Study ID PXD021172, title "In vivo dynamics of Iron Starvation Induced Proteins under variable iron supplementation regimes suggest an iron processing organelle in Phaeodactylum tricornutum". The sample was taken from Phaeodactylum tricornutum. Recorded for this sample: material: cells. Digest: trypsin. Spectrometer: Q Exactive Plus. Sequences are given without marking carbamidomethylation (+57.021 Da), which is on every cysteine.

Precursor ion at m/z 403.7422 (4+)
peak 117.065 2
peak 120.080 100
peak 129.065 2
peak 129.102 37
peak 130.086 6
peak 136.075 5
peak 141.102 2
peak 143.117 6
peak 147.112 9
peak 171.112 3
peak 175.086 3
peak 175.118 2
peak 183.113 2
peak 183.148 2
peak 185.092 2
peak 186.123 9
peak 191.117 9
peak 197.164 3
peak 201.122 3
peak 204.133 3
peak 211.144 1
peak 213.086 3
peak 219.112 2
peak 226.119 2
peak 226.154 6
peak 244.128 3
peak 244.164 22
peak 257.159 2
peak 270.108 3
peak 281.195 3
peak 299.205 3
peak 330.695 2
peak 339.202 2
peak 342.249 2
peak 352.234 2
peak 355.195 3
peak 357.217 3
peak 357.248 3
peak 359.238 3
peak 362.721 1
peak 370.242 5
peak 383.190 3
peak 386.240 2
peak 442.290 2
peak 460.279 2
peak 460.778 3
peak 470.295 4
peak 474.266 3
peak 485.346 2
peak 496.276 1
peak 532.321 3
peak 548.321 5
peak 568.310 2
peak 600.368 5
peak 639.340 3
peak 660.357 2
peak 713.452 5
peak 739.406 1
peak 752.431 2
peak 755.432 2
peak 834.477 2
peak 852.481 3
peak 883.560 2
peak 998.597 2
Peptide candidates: {"FAGKLPDGLLDKLPK": "very strong"}
Molecular formula: C76H126N18O20; Error: +0.1 ppm; Explained intensity: 77%; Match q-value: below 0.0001; Measured neutral mass: 1610.940 Da; Order not shown by the fragments: F1-A2, G3-L5, P6-D7, G8-L9
Fragment matches: 120.080 = F immonium, 129.102 = y1-H2O, 244.164 = y2, 147.112 = y1, 186.123 = GK internal, 191.117 = a2, 143.117 = GL-CO internal, 130.086 = y1-NH3, 226.154 = y2-H2O, 713.452 = y6, 370.242 = AGKL internal, 548.321 = y10²⁺, 600.368 = y5, 470.295 = LLDK internal, 213.086 = PD internal, 270.108 = PDG internal, 383.190 = LPDG internal, 171.112 = GL internal, 244.128 = DK internal, 299.205 = GKL internal, 357.248 = y3, 257.159 = AGK internal, 129.065 = AG internal, 219.112 = b2, 485.346 = y4, 183.148 = LP-CO internal, 883.560 = y8, 185.092 = PD-CO internal, 496.276 = PDGLL internal, 211.144 = LP internal